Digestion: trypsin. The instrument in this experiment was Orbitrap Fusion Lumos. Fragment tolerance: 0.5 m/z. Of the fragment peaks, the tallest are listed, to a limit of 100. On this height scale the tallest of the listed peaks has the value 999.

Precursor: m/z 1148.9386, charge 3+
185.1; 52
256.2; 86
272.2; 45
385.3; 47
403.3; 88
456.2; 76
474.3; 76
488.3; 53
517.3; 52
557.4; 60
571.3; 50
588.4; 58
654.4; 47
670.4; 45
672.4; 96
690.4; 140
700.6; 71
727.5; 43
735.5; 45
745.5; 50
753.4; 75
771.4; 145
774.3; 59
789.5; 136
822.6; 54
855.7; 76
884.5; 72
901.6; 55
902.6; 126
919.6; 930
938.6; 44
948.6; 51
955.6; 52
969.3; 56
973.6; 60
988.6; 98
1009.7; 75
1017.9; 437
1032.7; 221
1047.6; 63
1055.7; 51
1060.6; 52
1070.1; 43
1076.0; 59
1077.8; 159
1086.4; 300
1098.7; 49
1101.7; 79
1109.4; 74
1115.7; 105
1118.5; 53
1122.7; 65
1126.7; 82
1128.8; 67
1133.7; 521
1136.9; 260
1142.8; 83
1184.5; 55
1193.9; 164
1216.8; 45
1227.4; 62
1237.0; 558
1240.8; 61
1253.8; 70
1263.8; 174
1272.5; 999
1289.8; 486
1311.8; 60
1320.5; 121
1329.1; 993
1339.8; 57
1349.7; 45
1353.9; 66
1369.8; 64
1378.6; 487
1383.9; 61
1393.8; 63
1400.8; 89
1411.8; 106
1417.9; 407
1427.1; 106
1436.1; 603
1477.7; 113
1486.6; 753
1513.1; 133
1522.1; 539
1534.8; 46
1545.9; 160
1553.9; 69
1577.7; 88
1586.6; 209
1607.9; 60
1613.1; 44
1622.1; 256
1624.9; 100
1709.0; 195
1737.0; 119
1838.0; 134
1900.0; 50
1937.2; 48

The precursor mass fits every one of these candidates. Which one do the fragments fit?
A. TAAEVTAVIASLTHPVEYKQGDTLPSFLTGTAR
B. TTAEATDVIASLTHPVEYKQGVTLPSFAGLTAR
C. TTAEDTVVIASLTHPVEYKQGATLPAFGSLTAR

Answer: B (TTAEATDVIASLTHPVEYKQGVTLPSFAGLTAR). Matched b and y ions: 3 for A, 39 for B and 12 for C.

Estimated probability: 0.99
Peaks accounted for: y5 at 517.3, y6 at 588.4, y7 at 735.5, y8 at 822.6, y9 at 919.6, y10 at 1032.7, y11 at 1133.7, y13 at 1289.8, y14 at 1417.9, y15 at 1545.9, y16 at 1709.0, y17 at 1838.0, y18 at 1937.2, y18++ at 969.3, y19++ at 1017.9, y20++ at 1086.4, y21++ at 1136.9, y23++ at 1237.0, y24++ at 1272.5, y25++ at 1329.1, y26++ at 1378.6, y27++ at 1436.1, y28++ at 1486.6, y29++ at 1522.1, y30++ at 1586.6, y31++ at 1622.1, b4 at 403.3, b5 at 474.3, b7 at 690.4, b8 at 789.5, b9 at 902.6, b10 at 973.6, b11 at 1060.6, b14 at 1411.8, b16 at 1607.9, b17 at 1737.0, b18 at 1900.0, b24++ at 1263.8, y6-NH3 at 571.3, y9-H2O at 901.6, y14-NH3 at 1400.8, y27-H2O++ at 1427.1, b2-H2O at 185.1, b3-H2O at 256.2, b4-H2O at 385.3, b5-H2O at 456.2, b6-H2O at 557.4, b7-H2O at 672.4, b8-H2O at 771.4, b9-H2O at 884.5, b10-H2O at 955.6, b14-H2O at 1393.8, y11-H2O or y32+++ at 1115.7